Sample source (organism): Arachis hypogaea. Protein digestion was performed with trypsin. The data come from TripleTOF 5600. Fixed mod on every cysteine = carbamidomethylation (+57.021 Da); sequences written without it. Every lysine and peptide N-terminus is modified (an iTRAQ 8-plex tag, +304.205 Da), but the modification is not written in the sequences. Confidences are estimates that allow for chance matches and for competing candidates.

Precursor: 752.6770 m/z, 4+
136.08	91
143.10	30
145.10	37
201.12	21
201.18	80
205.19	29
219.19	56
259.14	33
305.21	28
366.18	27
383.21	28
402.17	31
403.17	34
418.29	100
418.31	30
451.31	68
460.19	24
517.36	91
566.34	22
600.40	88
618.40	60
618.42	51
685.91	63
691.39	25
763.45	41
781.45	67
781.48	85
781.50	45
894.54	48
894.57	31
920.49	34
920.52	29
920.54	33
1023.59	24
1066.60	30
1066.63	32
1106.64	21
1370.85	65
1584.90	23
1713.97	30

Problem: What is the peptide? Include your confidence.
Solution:
1) LVTYLETAVEVDPERPVLIDK	0.99

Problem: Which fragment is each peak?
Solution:
- 136.08: imm Y
- 201.12: VT internal
- 305.21: cleaved tag
- 451.31: y1
- 517.36: b2
- 566.34: y2
- 600.40: b3-H2O
- 618.42: b3
- 685.91: y9^2+
- 781.48: b4
- 894.57: b5
- 1023.59: b6
- 1106.64: b7-H2O
- 1370.85: y9
- 1584.90: y11
- 1713.97: y12